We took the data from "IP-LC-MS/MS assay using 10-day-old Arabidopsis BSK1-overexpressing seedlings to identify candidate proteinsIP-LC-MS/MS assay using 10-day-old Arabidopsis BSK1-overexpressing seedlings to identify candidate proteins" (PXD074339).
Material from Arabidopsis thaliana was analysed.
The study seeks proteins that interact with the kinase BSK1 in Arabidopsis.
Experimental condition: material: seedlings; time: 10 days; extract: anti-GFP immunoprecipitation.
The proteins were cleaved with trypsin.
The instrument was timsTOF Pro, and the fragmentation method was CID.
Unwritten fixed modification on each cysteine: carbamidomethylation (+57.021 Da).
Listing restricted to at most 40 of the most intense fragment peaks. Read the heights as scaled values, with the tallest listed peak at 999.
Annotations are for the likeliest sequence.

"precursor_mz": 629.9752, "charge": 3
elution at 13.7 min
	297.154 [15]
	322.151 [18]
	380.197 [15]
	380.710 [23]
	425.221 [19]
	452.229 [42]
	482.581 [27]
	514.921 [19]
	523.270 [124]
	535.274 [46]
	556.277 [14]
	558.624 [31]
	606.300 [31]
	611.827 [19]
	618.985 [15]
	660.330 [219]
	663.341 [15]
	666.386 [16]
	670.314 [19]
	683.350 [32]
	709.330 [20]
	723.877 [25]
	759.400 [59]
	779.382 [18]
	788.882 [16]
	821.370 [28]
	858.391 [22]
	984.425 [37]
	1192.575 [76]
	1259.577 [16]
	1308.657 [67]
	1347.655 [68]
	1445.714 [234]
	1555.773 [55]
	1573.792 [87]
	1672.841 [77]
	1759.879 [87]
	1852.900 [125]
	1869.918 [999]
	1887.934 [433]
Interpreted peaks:
  452.229 y_3+
  523.270 y_4+
  660.330 y_5+
  759.400 y_6+
  1308.657 y_10+
  1445.714 y_11+
  1573.792 y_12+
  1672.841 y_13+
  1759.879 y_14+
  709.330 b_6+
  322.151 y_5-NH3++
  1555.773 y_12-H2O+
  425.221 b_4-H2O+
  984.425 b_8-NH3+
  556.277 b_9-H2O++
  606.300 b_10-NH3++
  1347.655 b_11-H2O+
  1887.934 prec+
Call: QSVQHEEYKVHAYNR
Estimated confidence: confident
Runners-up: -
Modified residues: none
Error: +0.7 ppm
Intensity explained: 51%
Source protein: VAMP-like protein YKT61 (YKT61, Q9ZRD6)
Protein positions: 59-73
Organism: Arabidopsis thaliana
Neutral mass: 1886.904 Da